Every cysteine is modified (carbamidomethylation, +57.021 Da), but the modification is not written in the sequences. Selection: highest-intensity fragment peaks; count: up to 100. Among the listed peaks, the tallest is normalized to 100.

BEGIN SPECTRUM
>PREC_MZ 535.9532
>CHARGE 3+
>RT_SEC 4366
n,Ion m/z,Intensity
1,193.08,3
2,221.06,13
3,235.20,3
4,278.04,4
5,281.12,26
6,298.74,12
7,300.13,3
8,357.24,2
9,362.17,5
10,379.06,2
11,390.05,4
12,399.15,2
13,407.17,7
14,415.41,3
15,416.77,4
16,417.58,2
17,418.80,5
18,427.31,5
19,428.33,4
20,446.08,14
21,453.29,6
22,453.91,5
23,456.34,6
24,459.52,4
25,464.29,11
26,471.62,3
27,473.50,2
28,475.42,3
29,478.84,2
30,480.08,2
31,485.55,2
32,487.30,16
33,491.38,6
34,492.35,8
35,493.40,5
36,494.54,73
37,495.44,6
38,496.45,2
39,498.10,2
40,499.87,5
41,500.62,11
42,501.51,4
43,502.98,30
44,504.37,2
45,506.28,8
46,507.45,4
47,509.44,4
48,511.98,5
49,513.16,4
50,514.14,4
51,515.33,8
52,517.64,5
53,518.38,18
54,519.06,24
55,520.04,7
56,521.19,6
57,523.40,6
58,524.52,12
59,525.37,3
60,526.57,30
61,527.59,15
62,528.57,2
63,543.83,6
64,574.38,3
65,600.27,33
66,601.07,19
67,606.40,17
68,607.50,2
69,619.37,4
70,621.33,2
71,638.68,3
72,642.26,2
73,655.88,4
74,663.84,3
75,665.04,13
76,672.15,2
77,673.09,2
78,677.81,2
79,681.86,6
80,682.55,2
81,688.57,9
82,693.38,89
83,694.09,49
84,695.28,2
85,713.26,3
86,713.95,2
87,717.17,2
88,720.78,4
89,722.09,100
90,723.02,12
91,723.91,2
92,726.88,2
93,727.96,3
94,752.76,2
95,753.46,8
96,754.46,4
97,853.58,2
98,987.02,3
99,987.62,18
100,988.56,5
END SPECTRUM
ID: YGGELVPHFPAWVK[Label:13C(6)] (very strong)
Chemical formula: C73[13C]6H110N18O18; Theoretical neutral mass: 1604.8447 Da; Error: -4.3 ppm; Intensity explained: 44%; Bond coverage: 9 of 13; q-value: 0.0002; Taxon: Mus musculus
Marked peaks:
ion	m/z
b2	221.06
b3	278.04
b4	407.17
y7++	446.08
y8++	494.54
b9++	500.62
y4	509.44
y10++	600.27
y5	606.40
y5 isotope	607.50
b6	619.37
y11++	665.04
y12++	693.38
y13++	722.09
y6	753.46
y6 isotope	754.46
b8	853.58
y8	987.62
y8 isotope	988.56

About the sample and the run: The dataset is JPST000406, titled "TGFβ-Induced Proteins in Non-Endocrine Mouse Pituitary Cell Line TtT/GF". Sample source (organism): Mus musculus. Protein cleavage by trypsin. MS/MS acquired on LTQ Orbitrap. Fragment m/z values are accurate only to about 0.5.